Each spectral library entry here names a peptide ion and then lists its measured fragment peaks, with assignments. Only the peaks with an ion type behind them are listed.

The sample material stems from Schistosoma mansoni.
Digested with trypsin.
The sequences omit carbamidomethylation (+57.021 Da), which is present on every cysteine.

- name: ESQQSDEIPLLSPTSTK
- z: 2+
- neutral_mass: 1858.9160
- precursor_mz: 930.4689
mass  Int. %  label
129.102  3  y1-H2O
147.113  3  y1
183.149  2  internal IP-CO
199.072  2  b2-H2O
211.144  2  internal IP
216.099  3  internal SQ
327.130  9  b3-H2O
335.194  3  y3
455.189  4  b4-H2O
533.293  29  y5
542.222  4  b5-H2O
620.324  29  y6
657.243  4  b6-H2O
733.411  7  y7
943.546  100  y9
1056.629  6  y10
1387.742  7  y13
Confidence: secure